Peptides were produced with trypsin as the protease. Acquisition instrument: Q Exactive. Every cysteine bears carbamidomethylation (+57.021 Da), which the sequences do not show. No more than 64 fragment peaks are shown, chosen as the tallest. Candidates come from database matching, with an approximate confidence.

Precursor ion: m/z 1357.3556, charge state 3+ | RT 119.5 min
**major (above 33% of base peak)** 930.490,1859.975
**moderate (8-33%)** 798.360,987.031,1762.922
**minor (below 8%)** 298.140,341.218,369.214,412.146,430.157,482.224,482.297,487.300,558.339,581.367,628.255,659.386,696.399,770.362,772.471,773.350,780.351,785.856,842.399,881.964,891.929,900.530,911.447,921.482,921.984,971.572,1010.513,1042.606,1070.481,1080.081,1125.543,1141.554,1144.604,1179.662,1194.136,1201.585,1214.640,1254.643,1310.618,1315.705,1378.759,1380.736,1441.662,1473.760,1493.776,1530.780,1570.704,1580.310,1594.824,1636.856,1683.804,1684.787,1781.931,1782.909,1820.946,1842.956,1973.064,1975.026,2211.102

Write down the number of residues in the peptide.
Length: 40 residues.

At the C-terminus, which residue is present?
R, that is, arginine.

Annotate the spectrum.
y4 at 487.300, y5 at 558.339, y6 at 659.386, y7 at 772.471, y8 at 900.530, y9 at 971.572, y10 at 1042.606, y11 at 1179.662, y13 at 1378.759, y14 at 1493.776, y15 at 1594.824, y17 at 1762.922, y17²⁺ at 881.964, y18 at 1859.975, y18²⁺ at 930.490, y19 at 1973.064, y19²⁺ at 987.031, y21²⁺ at 1080.081, y22²⁺ at 1144.604, y23²⁺ at 1194.136, y26²⁺ at 1380.736, y29²⁺ at 1530.780, y30²⁺ at 1580.310, y31²⁺ at 1636.856, y35²⁺ at 1820.946, b5 at 430.157, b7 at 628.255, b9 at 798.360, b10 at 911.447, b11 at 1010.513, b12 at 1125.543, b14 at 1310.618, b15 at 1441.662, b16 at 1570.704, b17 at 1683.804, b22 at 2211.102, y18-NH3 at 1842.956, y18-H2O²⁺ at 921.482, y18-NH3²⁺ at 921.984, b5-H2O at 412.146, b9-H2O at 780.351, int(PTGI) at 369.214, int(PPATD) at 482.224, int(PTGIL) at 482.297, int(PTGILV) at 581.367

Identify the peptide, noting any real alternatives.
1. GEGGEPTGILVDNAMELVESVLPPATDAQHAAQLTAALQR, probability 0.99

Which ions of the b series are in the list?
b5, b7, b9, b10, b11, b12, b14, b15, b16, b17 and b22.

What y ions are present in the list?
y4, y5, y6, y7, y8, y9, y10, y11, y13, y14, y15, y17, y18, y19, y21, y22, y23, y26, y29, y30, y31 and y35.

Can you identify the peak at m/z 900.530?
The peak at m/z 900.530 is y8: the last 8 residues (QLTAALQR), charge 1+.